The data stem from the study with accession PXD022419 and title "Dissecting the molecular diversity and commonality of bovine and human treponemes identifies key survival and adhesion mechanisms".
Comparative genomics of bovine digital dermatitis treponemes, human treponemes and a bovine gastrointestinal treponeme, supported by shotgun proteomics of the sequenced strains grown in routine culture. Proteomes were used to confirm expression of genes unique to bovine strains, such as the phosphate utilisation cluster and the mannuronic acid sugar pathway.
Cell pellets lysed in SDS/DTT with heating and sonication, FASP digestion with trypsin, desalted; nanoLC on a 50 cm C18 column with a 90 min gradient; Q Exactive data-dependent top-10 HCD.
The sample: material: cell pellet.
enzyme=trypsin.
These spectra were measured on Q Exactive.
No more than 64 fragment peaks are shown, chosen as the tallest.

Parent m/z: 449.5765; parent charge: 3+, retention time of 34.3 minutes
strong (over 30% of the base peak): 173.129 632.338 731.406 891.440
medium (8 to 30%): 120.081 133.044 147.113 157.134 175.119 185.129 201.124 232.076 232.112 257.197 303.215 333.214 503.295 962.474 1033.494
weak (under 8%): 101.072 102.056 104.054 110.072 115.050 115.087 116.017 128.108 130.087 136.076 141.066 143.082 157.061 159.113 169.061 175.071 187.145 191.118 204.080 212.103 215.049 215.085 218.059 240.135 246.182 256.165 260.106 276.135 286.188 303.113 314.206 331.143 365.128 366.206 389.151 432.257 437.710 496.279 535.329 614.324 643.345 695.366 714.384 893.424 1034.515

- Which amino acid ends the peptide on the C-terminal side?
  The residue is arginine (R).

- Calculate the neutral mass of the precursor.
  That works out to 1345.708 Da: (m/z − 1.00728) × 3.

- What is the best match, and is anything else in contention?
  * SLLAAC(cam)VEAEKR, probability 99%

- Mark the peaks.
  m/z 102.056: imm. E
m/z 115.087: int AA-CO
m/z 133.044: imm. C(cam)
m/z 143.082: int AA
m/z 157.134: int LA-CO
m/z 173.129: a2
m/z 175.119: y1
m/z 185.129: int LA
m/z 201.124: b2
m/z 204.080: int AC(cam)-CO
m/z 232.076: int AC(cam)
m/z 232.112: int C(cam)V-CO
m/z 256.165: int LAA
m/z 260.106: int C(cam)V
m/z 286.188: y2-NH3
m/z 303.113: int AAC(cam)
m/z 303.215: y2
m/z 314.206: b3
m/z 331.143: int AC(cam)V
m/z 366.206: y6²⁺
m/z 389.151: int C(cam)VE
m/z 432.257: y3
m/z 437.710: y7-NH3²⁺
m/z 503.295: y4
m/z 614.324: y5-H2O
m/z 632.338: y5
m/z 714.384: y6-NH3
m/z 731.406: y6
m/z 891.440: y7
m/z 962.474: y8

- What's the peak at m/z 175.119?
  The ion y1 gives the peak at m/z 175.119; it corresponds to the last residue (R), charge 1+.

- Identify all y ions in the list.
  y1, y2, y3, y4, y5, y6, y7 and y8.

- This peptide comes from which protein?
  M81 family metallopeptidase (FUT82_04285, A0AAE6IS75, Treponema phagedenis), residues 211 to 222 (shared; other genes: 1).

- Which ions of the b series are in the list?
  b2 and b3.